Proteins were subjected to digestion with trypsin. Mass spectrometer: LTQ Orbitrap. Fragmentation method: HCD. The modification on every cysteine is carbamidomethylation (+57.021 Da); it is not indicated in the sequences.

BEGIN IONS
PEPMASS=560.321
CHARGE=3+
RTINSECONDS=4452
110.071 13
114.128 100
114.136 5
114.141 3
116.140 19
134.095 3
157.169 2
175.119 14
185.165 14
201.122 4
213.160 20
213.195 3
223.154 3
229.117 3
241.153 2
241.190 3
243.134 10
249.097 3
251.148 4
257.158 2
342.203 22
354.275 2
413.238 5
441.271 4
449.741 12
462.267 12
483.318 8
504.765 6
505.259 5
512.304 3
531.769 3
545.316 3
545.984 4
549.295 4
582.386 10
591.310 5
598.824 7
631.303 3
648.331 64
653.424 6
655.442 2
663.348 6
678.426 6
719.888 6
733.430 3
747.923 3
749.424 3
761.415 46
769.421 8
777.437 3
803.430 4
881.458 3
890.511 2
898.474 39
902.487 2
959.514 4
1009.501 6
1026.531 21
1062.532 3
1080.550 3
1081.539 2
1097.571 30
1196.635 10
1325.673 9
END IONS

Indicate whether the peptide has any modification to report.
Yes, the peptide is modified: dimethylation on the N-terminus.

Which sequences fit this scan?
[+28.0313]-LVLEVAQHLGESTVR
Confidence: strong, 90%

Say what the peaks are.
| m/z | ion |
|---|---|
| 114.128 | a1 |
| 648.331 | y6 |
| 761.415 | y7 |
| 898.474 | y8 |
| 1097.571 | y10 |
| 342.203 | VLE internal |
| 1026.531 | y9 |
| 213.160 | VL internal |
| 185.165 | VL-CO internal |
| 175.119 | y1 |
| 110.071 | immonium H |
| 462.267 | y4 |
| 449.741 | y8++ |
| 1196.635 | y11 |
| 243.134 | LE internal |
| 582.386 | b5 |
| 1325.673 | y12 |
| 483.318 | b4 |
| 769.421 | y14++ |
| 598.824 | y11++ |
| 1009.501 | y9-NH3 |
| 653.424 | b6 |
| 719.888 | y13++ |
| 504.765 | y9-H2O++ |
| 663.348 | y12++ |
| 505.259 | y9-NH3++ |
| 591.310 | y5 |
| 413.238 | LEVA internal |
| 201.122 | TV internal |
| 251.148 | HL internal |
| 441.271 | VLEV internal |
| 1080.550 | y10-NH3 |
| 631.303 | y6-NH3 |
| 229.117 | EV internal |
| 241.190 | b2 |
| 223.154 | HL-CO internal |
| 213.195 | a2 |
| 257.158 | y2-NH3 |
| 354.275 | b3 |